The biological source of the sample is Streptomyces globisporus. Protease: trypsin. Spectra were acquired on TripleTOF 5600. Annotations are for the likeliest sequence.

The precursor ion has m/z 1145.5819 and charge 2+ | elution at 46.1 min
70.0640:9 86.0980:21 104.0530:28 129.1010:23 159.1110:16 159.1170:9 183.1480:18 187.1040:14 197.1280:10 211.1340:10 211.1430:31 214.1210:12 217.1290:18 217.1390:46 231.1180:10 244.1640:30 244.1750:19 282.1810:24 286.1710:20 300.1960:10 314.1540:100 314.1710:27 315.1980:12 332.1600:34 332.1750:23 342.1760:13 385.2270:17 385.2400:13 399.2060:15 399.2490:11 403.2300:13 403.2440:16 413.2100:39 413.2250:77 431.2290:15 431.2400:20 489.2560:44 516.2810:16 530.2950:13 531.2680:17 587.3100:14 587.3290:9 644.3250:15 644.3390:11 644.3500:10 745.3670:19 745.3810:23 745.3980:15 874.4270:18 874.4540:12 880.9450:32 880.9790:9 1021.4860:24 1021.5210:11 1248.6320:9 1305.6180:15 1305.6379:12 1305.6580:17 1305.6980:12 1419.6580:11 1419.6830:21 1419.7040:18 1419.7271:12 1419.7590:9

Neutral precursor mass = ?
2289.149 Da, i.e. (m/z − 1.00728) × 2.

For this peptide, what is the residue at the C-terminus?
Lysine (K)

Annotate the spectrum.
* 70.0640 = Imm-P
* 86.0980 = Imm-L/I
* 104.0530 = Imm-M
* 129.1010 = y1-18
* 183.1480 = internal PL-28
* 197.1280 = internal VP
* 211.1430 = internal PL
* 217.1390 = a2
* 244.1640 = y2
* 314.1540 = b3-18
* 315.1980 = y3
* 332.1600 = b3
* 413.2250 = b4-18
* 431.2290 = b4
* 516.2810 = y6
* 530.2950 = b5
* 587.3100 = y7
* 644.3250 = y15-18(2+)
* 644.3390 = y8
* 745.3810 = y9
* 874.4270 = y10
* 880.9450 = y19(2+)
* 1021.4860 = y11
* 1248.6320 = y14
* 1305.6379 = y15
* 1419.6830 = y16

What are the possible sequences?
MLSVVPLMNGGGLFETGAGGSAPK
Chance of being right: 99%

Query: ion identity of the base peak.
The peak at m/z 314.1540 is b3-18: the first 3 residues (MLS), charge 1+ after loss of water.

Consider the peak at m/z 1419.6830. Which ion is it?
m/z 1419.6830 is identified as y16, representing the last 16 residues (NGGGLFETGAGGSAPK), charge 1+.